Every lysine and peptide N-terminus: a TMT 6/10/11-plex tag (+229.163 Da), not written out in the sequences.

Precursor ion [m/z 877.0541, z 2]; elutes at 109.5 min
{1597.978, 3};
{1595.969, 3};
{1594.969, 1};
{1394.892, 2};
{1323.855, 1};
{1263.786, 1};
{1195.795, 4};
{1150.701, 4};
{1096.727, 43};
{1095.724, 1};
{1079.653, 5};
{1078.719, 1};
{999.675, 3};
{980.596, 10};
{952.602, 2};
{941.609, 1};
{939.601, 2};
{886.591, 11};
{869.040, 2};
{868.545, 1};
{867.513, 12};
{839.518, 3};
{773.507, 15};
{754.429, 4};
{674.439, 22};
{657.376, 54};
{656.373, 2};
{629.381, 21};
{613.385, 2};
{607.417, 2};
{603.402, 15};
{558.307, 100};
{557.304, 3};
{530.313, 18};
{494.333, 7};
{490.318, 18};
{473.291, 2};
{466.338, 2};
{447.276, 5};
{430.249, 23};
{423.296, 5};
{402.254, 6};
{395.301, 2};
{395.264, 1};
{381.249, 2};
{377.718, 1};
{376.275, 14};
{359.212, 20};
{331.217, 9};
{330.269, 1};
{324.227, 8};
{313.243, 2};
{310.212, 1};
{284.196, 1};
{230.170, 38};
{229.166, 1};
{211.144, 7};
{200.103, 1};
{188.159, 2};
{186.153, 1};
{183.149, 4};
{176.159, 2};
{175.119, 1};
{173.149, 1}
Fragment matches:
y1	376.275
y2	490.318
y3	603.402
y4	674.439
y5	773.507
y6	886.591
y7	999.675
y8	1096.727
y9	1195.795
y10	1323.855
y11	1394.892
b1	359.212
b2	430.249
b3	558.307
b4	657.376
b5	754.429
b6	867.513
b7	980.596
b9	1150.701
b10	1263.786
y2-NH3	473.291
a1	331.217
a2	402.254
a3	530.313
a4	629.381
a6	839.518
a7	952.602
p-NH3 2+	868.545
internal PI-CO	183.149
internal AQ	200.103
internal PI	211.144
internal IVA	284.196
internal VPI	310.212
internal PII	324.227
internal VPII	423.296
internal PIIVA	494.333
internal PIIVAL	607.417
tag ion	230.170
p-NH3 2+ M+1	869.040
Plausible peptides:
1. EAQVPIIVALNK (0.99)
PTMs: only the fixed ones; Formula: C75[13C]8H143N17[15N]2O21; Backbone bonds with an ion: 11 of 11; Neutral mass: 1752.094 Da

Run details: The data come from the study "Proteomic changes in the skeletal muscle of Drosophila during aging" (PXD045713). The sample was sourced from Drosophila melanogaster. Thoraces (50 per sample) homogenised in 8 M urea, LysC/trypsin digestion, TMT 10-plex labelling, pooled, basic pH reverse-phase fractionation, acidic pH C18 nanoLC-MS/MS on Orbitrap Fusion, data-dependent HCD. Enzyme: trypsin. Instrument = Orbitrap Fusion; fragmentation = HCD.